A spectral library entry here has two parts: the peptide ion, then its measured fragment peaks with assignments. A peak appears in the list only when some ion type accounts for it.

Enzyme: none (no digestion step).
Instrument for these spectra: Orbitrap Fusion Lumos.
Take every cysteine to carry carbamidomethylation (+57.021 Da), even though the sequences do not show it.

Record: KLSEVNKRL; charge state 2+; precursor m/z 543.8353
m=242.185;h=0.016 (b2)
m=530.339;h=0.020 (y4)
m=534.828;h=0.026 (precursor-H2O²⁺)
m=629.408;h=0.029 (y5)
m=758.450;h=0.033 (y6)
m=828.459;h=0.011 (y7-NH3)
m=845.481;h=0.368 (y7)
m=955.565;h=0.024 (b8)
m=958.565;h=0.215 (y8)
m=1086.660;h=1.000 (precursor)
Confidence: near certain, 99%

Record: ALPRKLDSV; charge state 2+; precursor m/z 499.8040
m=118.086;h=0.010 (y1)
m=157.133;h=0.225 (a2)
m=185.128;h=0.054 (b2)
m=205.117;h=0.042 (y2)
m=566.375;h=0.020 (b5)
m=610.364;h=0.114 (int. PRKLD)
m=661.452;h=0.015 (b6-H2O)
m=679.458;h=0.038 (b6)
m=697.397;h=0.157 (int. PRKLDS)
m=794.486;h=0.149 (b7)
m=796.464;h=0.096 (y7-H2O)
m=797.453;h=0.027 (y7-NH3)
m=814.475;h=1.000 (y7)
m=881.519;h=0.049 (b8)
m=927.557;h=0.053 (y8)
m=998.596;h=0.816 (precursor)
Confidence: near certain, 99%

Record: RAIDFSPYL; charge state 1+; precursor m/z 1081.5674
m=136.075;h=0.055 (imm. Y)
m=233.127;h=0.061 (int. PY-CO)
m=261.122;h=0.072 (int. PY)
m=295.164;h=0.035 (y2)
m=313.233;h=0.040 (a3)
m=341.228;h=0.084 (b3)
m=392.216;h=0.157 (y3)
m=439.228;h=0.481 (b4-NH3)
m=456.255;h=1.000 (b4)
m=586.296;h=0.123 (b5-NH3)
m=603.322;h=0.099 (b5)
m=662.361;h=0.071 (a6)
m=673.330;h=0.128 (b6-NH3)
m=690.354;h=0.086 (b6)
m=922.475;h=0.145 (a8)
m=950.478;h=0.056 (b8)
m=1063.553;h=0.098 (precursor-H2O)
m=1064.537;h=0.931 (precursor-NH3)
Confidence: near certain, 99%

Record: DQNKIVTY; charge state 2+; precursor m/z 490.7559
m=136.075;h=0.408 (imm. Y)
m=173.128;h=0.108 (int. VT-CO)
m=182.081;h=0.950 (y1)
m=201.123;h=0.125 (int. VT)
m=227.065;h=0.143 (b2-NH3)
m=243.144;h=0.238 (int. NK)
m=244.092;h=0.298 (b2)
m=265.117;h=0.120 (y2-H2O)
m=283.128;h=1.000 (y2)
m=356.227;h=0.169 (int. NKI)
m=358.134;h=0.165 (b3)
m=455.296;h=0.275 (int. NKIV)
m=469.201;h=0.131 (b4-NH3)
m=486.229;h=0.292 (b4)
m=571.316;h=0.176 (a5)
m=581.302;h=0.239 (b5-H2O)
m=582.290;h=0.078 (b5-NH3)
m=599.313;h=0.792 (b5)
m=670.387;h=0.083 (a6)
m=681.358;h=0.123 (b6-NH3)
m=698.380;h=0.726 (b6)
m=737.417;h=0.232 (y6)
m=781.419;h=0.094 (b7-H2O)
m=799.428;h=0.220 (b7)
Confidence: near certain, 99%